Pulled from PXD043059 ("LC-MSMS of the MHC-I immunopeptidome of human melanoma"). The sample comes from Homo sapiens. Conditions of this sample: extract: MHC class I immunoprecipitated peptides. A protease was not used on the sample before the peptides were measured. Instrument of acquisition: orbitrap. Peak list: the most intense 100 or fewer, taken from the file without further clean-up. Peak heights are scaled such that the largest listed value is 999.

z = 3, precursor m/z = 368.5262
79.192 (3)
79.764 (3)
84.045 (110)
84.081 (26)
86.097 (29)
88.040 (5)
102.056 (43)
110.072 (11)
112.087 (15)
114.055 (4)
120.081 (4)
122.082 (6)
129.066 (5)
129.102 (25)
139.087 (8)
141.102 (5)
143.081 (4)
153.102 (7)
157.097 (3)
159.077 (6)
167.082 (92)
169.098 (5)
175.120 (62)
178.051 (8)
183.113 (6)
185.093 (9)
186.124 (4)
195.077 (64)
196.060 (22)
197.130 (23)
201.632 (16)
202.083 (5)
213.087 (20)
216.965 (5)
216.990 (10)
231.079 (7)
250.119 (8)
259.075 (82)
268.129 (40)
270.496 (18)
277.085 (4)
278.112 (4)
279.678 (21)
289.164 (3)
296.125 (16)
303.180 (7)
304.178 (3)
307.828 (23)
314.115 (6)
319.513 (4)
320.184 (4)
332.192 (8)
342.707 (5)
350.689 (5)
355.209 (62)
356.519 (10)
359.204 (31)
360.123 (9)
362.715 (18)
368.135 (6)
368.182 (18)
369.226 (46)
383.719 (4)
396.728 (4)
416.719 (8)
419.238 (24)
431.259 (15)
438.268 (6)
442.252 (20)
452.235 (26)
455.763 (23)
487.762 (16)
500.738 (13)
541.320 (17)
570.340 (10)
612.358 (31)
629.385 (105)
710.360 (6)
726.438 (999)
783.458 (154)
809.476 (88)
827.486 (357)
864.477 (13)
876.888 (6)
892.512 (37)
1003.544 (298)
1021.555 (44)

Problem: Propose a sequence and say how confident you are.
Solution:
* EM[+15.9949]TPAVRQR - 99%

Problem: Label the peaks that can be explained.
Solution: 726.438 is y_6; 827.486 is y_7; 84.045 is Imm-E-H2O; 629.385 is y_5; 809.476 is y_7-H2O; 259.075 is b_2-H2O; 355.209 is y_6-NH3++; 175.120 is y_1; 102.056 is a_1; 612.358 is y_5-NH3; 455.763 is y_8-CH4SO++; 279.678 is y_4++; 213.087 is b_2-CH4SO; 442.252 is y_3-NH3; 541.320 is y_4-NH3; 487.762 is y_8++; 112.087 is Imm-R-NH3; 360.123 is b_3-H2O; 303.180 is y_2; 141.102 is PA-CO internal; 169.098 is PA internal; 277.085 is b_2

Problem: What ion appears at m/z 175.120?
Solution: What appears at m/z 175.120 is y_1, namely the last residue (R), charge 1+.

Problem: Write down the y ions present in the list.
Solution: y1, y2, y4, y5, y6, y7 and y8.

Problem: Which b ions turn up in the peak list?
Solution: b2.

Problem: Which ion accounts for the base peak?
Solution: What appears at m/z 726.438 is y_6, namely the last 6 residues (PAVRQR), charge 1+.